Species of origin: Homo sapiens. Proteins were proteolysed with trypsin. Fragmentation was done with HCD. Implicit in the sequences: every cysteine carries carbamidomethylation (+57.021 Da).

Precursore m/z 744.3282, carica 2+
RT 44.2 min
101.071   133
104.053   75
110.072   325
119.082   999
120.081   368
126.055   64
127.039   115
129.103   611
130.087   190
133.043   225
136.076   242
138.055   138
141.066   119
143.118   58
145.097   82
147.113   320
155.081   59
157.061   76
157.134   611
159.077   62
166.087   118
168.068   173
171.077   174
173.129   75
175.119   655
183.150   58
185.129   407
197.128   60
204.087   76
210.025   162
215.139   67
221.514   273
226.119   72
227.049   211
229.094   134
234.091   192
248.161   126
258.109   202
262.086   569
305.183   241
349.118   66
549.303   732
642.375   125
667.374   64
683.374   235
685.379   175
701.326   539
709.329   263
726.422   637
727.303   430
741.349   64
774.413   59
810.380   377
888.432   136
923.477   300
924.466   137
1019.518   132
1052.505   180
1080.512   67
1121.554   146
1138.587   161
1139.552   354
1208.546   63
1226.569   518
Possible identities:
  TCSSELTCPFGTK	99%
Mods: only the fixed ones; Elemental formula: C61H98N16O23S2; Calculated mass: 1486.6432 Da; Explained intensity: 38%; Protein's organism: Homo sapiens; Neutral mass: 1486.642 Da
Peak identities:
147.113: y1
248.161: y2
305.183: y3
549.303: y5
709.329: y6
810.380: y7
923.477: y8
1052.505: y9
1139.552: y10
1226.569: y11
262.086: b2
349.118: b3
129.103: y1-H2O
130.087: y1-NH3
234.091: a2
120.081: immonium F
133.043: immonium C(cam)